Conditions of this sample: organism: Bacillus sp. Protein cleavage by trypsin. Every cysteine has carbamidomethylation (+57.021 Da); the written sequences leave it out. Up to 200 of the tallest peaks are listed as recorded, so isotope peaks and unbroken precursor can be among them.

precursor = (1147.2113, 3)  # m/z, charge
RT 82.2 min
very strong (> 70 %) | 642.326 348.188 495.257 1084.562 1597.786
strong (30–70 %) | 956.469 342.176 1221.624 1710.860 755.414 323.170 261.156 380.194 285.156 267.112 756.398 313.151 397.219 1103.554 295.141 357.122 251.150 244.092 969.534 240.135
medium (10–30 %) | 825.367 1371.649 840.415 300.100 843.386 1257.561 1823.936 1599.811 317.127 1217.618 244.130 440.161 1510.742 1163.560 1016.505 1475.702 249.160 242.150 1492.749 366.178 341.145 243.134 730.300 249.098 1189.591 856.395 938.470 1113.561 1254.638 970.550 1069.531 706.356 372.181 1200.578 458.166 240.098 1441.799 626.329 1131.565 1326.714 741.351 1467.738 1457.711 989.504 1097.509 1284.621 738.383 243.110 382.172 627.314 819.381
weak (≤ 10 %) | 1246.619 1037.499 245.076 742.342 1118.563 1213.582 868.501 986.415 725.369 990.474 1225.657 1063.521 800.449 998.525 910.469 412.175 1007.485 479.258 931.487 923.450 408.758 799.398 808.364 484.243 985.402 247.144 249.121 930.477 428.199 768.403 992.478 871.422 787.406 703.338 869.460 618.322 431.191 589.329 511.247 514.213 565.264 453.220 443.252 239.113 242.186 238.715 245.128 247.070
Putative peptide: GVQGMGTNEDDFVEHLISTSTHDTILFFSNK
Chance of being right: 0.99
PTMs: none
Molecular formula: C150H227N39O52S
Monoisotopic mass: 3438.6038 Da
Mass error: +2.4 ppm
Matched intensity: 47%
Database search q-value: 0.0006
Measured neutral mass: 3438.612 Da
Annotated peaks: 642.326 is y5+ | 348.188 is y3+ | 495.257 is y4+ | 1084.562 is y9+ | 1597.786 is y14+ | 342.176 is b4+ | 1221.624 is y10+ | 1710.860 is y15+ | 755.414 is y6+ | 261.156 is y2+ | 380.194 is int. EHL | 285.156 is b3+ | 313.151 is y5-NH3++ | 251.150 is int. HL | 244.092 is int. NE | 969.534 is y8+ | 1823.936 is y16+ | 317.127 is int. QGM | 1217.618 is y21-NH3++ | 244.130 is y2-NH3+ | 1510.742 is y13+ | 1475.702 is y26-NH3++ | 1492.749 is y13-H2O+ | 366.178 is int. VEH | 738.383 is y6-NH3+ | 245.076 is int. ED | 868.501 is y7+ | 479.258 is int. VEHL | 799.398 is y14++ | 247.144 is int. FV | 443.252 is int. DTIL | 239.113 is int. TH